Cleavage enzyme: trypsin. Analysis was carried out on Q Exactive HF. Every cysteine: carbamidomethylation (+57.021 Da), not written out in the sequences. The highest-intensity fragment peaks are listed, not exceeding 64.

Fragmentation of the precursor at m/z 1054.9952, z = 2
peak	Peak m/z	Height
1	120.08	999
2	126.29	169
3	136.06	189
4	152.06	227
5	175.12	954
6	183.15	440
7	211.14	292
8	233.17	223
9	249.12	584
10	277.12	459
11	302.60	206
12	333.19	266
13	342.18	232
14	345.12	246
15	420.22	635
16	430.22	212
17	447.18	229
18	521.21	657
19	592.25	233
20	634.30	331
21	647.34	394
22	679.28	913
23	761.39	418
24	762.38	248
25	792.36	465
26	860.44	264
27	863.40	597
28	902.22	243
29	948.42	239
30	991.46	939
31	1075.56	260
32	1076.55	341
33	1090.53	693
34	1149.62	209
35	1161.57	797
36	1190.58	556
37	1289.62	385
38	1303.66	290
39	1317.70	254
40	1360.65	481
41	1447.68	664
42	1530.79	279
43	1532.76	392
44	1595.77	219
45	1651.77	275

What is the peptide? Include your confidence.
LPSCGFSAQAVQAISACGER
Reliability: high, 99%
Competing matches: n/a

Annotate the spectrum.
imm(F) = 120.08; y1 = 175.12; a2 = 183.15; b2 = 211.14; y4 = 521.21; y5 = 592.25; y6 = 679.28; y7 = 792.36; y8 = 863.40; b9 = 948.42; y9 = 991.46; y10 = 1090.53; y11 = 1161.57; y12 = 1289.62; y13 = 1360.65; y14 = 1447.68; y16 = 1651.77

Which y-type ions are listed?
y1, y4, y5, y6, y7, y8, y9, y10, y11, y12, y13, y14 and y16.

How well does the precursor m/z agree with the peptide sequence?
By calculation the m/z is 1054.9962, which means an error of -1.0 ppm.

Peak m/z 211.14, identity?
The peak at m/z 211.14 belongs to b2, i.e. the first 2 residues (LP), charge 1+.